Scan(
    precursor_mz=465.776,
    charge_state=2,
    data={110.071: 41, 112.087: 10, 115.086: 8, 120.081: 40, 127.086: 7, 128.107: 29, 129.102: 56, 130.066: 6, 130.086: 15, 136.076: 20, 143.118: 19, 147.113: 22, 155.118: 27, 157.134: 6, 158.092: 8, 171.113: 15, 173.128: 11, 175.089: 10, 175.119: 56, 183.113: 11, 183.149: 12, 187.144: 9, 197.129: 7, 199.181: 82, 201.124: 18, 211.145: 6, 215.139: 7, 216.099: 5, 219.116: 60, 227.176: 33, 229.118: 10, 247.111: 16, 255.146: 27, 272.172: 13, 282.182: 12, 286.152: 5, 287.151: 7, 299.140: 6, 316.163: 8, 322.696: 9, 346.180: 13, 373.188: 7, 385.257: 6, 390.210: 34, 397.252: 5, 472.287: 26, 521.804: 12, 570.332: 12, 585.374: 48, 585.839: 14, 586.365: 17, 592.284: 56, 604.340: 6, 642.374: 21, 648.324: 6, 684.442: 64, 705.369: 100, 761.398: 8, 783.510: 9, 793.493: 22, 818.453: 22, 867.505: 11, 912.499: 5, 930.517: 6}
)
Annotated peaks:
ion	m/z
imm. R-NH3	112.087
y1-NH3	158.092
y1	175.119
b2-CH4SO	183.113
a2	219.116
b2	247.111
y2-NH3	255.146
y2	272.172
b3-CH4SO	282.182
b3	346.180
y3	385.257
y4	472.287
y5	585.374
y6	684.442
y7	783.510
Ranked matches: {"M(ox)VVLSLPR": "99%"}
PTMs: oxidation on M1 | Formula: C41H75N11O11S | Explained intensity: 29% | Cleavages seen: 7 of 7 | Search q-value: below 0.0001 | Taxon: Homo sapiens | Order taken from the database: none

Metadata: The sample was obtained from Homo sapiens. Conditions of this sample: material: integrin adhesion complexes from keratinocytes; time: 72 h culture; extract: DTBP-crosslinked integrin adhesion complex isolation, in-gel trypsin digestion. Cleaved with trypsin. MS/MS acquired on Q Exactive HF.